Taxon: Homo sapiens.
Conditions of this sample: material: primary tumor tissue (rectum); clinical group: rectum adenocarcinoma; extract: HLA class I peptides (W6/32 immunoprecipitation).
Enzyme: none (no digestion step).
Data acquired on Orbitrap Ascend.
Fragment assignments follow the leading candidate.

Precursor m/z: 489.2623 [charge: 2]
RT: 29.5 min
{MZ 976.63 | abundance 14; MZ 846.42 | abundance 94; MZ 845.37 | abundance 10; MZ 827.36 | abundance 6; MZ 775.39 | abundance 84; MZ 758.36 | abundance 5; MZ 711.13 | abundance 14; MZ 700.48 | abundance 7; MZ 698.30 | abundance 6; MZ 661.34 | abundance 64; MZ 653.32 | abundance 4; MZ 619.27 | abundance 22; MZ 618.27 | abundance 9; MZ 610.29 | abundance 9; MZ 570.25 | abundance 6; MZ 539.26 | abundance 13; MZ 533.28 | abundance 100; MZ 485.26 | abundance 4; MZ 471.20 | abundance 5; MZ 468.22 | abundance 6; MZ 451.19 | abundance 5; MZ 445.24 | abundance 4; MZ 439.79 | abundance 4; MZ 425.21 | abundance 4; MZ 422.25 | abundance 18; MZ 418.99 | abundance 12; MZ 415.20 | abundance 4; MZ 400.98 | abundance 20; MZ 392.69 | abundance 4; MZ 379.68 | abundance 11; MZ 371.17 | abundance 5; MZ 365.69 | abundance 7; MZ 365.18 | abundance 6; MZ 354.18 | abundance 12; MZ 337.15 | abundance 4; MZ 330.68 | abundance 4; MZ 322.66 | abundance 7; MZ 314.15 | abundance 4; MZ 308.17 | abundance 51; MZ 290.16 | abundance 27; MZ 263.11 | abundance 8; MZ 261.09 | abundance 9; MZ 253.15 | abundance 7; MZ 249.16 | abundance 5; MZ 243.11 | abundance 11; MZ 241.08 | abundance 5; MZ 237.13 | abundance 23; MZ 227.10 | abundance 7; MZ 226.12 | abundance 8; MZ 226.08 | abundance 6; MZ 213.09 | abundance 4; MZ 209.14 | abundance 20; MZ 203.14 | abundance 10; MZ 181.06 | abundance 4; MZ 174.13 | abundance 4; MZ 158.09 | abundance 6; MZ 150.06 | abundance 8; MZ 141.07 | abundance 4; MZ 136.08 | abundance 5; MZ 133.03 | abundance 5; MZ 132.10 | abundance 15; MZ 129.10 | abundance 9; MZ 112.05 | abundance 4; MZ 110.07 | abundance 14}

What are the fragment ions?
533.28 [b5]; 846.42 [b8]; 775.39 [b7]; 661.34 [b6]; 308.17 [b3]; 290.16 [b3-H2O]; 237.13 [b2]; 209.14 [a2]; 132.10 [y1]; 110.07 [H immonium]; 539.26 [internal PQQNA]; 354.18 [internal PQQ]; 243.11 [internal QN]; 379.68 [b7-NH3 2+]; 203.14 [y2]; 226.12 [internal PQ]; 322.66 [b6-NH3 2+]; 468.22 [internal PQQN]; 758.36 [b7-NH3]; 371.17 [internal QQN]; 314.15 [internal QNA]; 425.21 [internal APQQ]; 445.24 [y4]; 415.20 [b8-NH3 2+]; 653.32 [y6-NH3]

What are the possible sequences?
1. HVAPQQNAL (secure, 98%)

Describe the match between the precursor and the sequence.
The calculated m/z equals 489.2618; accordingly, the error equals +1.0 ppm.

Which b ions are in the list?
b2, b3, b5, b6, b7 and b8.